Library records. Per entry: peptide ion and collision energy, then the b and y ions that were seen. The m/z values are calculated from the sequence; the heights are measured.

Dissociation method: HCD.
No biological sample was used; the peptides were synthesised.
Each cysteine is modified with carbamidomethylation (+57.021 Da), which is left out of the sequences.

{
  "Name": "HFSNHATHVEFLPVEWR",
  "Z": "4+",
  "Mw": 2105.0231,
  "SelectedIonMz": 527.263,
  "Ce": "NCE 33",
  "mz": [175.119,285.135,311.476,312.138,343.685,344.498,347.656,361.198,387.513,436.535,466.710,486.210,490.241,516.244,580.765,589.309,623.268,654.299,686.362,694.306,710.841,795.353,799.446,932.412,946.515],
  "height": [0.070,0.110,0.020,0.040,0.430,0.020,0.020,0.250,0.300,0.130,0.330,0.020,0.260,0.220,1.000,0.240,0.020,0.530,0.980,0.030,0.070,0.040,0.020,0.020,0.030],
  "ion": ["y1","b2","b8^3","b5^2","y5^2","b9^3","b6^2","y2","b10^3","b11^3","b8^2","b4","y3","b9^2","b10^2","y4","b5","b11^2","y5","b6","b12^2","b7","y6","b8","y7"]
}

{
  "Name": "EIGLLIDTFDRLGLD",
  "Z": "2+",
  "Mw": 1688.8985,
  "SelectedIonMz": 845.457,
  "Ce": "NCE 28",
  "mz": [134.045,243.134,247.129,300.155,304.150,413.239,417.234,526.324,573.336,639.408,688.362,722.396,724.393,754.435,778.938,835.431,855.482,936.479,1051.505,1164.589,1273.679,1277.674,1390.758,1447.779],
  "height": [0.030,0.100,0.040,0.260,0.020,0.400,0.040,0.320,0.070,0.100,0.270,0.020,0.060,0.010,0.020,0.240,0.030,0.320,1.000,0.820,0.050,0.480,0.020,0.100],
  "ion": ["y1","b2","y2","b3","y3","b4","y4","b5","y5","b6","y6","b13^2","y13^2","b7","b14^2","y7","b8","y8","y9","y10","b11","y11","y12","y13"]
}

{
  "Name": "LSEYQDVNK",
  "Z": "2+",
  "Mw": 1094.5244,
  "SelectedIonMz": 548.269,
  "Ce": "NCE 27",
  "mz": [147.113,201.123,261.156,302.158,330.166,360.224,383.690,448.211,475.251,491.727,493.229,603.310,621.288,736.315,766.373,835.383,895.416,982.448],
  "height": [0.120,0.900,0.400,0.030,0.180,0.200,0.070,0.050,0.380,0.130,0.050,0.390,0.030,0.030,0.780,0.020,0.860,1.000],
  "ion": ["y1","b2","y2","y5^2","b3","y3","y6^2","y7^2","y4","y8^2","b4","y5","b5","b6","y6","b7","y7","y8"]
}